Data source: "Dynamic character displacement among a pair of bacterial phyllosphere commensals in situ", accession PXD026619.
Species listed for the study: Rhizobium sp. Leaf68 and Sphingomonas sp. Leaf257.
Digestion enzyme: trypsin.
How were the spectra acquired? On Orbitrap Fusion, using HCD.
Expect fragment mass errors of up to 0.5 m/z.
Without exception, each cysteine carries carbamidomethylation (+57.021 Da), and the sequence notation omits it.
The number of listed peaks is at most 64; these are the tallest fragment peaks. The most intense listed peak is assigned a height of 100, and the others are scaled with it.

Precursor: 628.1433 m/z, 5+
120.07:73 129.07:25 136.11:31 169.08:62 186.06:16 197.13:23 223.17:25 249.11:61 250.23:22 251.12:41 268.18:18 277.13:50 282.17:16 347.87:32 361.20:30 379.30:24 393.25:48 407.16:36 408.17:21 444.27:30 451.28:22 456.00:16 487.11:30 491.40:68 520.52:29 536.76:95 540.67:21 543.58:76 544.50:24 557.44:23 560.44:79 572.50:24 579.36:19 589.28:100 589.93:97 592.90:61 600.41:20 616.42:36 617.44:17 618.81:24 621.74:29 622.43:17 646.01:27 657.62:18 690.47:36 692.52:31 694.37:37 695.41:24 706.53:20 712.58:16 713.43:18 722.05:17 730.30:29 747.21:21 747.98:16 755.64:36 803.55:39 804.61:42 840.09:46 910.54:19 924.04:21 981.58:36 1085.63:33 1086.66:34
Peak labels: 536.76 b14+++, 560.44 b15+++, 491.40 y9++, 592.90 b16+++, 840.09 b15++, 804.61 b14++, 251.12 b2, 694.37 y6 or b6, 981.58 y9, 616.42 b17+++, 690.47 b12++, 347.87 b6++ or y6++, 487.11 y14+++, 361.20 b3-H2O, 444.27 y4, 730.30 y14++, 621.74 b11++, 646.01 y12++, 223.17 a2, 572.50 b10++, 379.30 b3, 557.44 y5, 747.21 b13++, 924.04 b17++, 910.54 y8, 282.17 b5++, 456.00 y8++
Peptide: HLQPSMLAHQVHLDAPALPVASEHLAVVR
Certainty: 99%
Next best: -
Modifications: none; Molecular formula: C140H226N42O38S; Monoisotopic mass: 3135.6764 Da; Share of listed intensity explained: 44%; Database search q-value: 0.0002; Precursor neutral mass: 3135.680 Da